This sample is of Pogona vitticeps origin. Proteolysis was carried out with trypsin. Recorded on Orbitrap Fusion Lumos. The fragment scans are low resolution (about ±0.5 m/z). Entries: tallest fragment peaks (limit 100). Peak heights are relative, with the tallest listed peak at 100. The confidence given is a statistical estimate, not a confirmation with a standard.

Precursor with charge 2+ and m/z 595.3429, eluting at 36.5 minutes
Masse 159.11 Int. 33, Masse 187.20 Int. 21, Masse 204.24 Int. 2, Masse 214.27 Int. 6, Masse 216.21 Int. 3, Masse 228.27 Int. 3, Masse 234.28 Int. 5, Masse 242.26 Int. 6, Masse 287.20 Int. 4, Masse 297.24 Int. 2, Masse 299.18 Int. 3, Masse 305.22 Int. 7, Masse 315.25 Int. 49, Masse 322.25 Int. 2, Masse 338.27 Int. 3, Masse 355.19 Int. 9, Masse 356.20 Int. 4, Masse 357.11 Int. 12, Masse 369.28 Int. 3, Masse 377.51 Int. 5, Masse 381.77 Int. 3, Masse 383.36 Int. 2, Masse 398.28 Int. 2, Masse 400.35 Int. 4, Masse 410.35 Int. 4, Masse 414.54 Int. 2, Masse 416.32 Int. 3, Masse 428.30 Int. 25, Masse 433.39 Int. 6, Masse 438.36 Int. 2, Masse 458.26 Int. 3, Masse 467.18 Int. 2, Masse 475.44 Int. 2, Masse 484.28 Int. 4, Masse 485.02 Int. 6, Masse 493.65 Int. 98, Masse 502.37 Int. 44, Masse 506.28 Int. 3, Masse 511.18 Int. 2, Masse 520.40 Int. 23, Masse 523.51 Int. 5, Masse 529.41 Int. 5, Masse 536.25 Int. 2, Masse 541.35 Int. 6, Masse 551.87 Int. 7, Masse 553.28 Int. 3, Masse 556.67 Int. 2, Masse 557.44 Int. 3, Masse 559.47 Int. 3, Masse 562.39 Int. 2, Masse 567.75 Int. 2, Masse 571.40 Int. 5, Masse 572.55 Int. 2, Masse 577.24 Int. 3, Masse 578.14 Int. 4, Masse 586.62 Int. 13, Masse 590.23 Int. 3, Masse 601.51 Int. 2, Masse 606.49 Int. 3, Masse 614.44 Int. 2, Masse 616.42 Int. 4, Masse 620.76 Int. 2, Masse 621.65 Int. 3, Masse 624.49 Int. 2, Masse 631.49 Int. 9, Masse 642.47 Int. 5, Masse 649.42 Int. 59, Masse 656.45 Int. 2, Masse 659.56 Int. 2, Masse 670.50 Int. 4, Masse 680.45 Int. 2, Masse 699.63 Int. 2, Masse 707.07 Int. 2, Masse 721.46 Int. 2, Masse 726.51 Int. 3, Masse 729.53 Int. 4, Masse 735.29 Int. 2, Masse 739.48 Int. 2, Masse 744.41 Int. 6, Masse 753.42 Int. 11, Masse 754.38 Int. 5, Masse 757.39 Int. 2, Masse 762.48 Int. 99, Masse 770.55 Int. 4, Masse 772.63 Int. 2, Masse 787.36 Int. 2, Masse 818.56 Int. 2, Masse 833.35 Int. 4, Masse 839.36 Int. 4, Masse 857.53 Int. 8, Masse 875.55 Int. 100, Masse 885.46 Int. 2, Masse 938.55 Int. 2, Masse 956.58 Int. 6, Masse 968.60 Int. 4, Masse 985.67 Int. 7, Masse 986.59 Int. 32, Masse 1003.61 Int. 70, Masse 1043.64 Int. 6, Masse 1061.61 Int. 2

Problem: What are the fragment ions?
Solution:
875.55: y8
762.48: y7
1003.61: y9
649.42: y6
315.25: b3
502.37: y9^2
159.11: a2
986.59: y9-NH3
428.30: b4
520.40: y5
187.20: b2
586.62: parent-H2O^2
631.49: y6-H2O
305.22: y3
985.67: y9-H2O
956.58: b9
541.35: b5
1043.64: b10
433.39: y4
234.28: y2
410.35: b4-H2O
670.50: b6
400.35: a4
416.32: y4-NH3
216.21: y2-H2O
938.55: b9-H2O
885.46: b8
297.24: b3-H2O
739.48: b7-H2O
757.39: b7

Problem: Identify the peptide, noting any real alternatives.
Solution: SVQLIESKASK
Conf.: very strong, 99%

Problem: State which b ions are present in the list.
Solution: b2, b3, b4, b5, b6, b7, b8, b9 and b10.

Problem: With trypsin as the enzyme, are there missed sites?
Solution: Yes; the enzyme missed 1, after K8.

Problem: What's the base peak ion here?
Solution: The identity of the m/z 875.55 peak is y8: the last 8 residues (LIESKASK), charge 1+.

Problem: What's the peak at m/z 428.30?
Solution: The peak at m/z 428.30 comes from b4, that is, the first 4 residues (SVQL), charge 1+.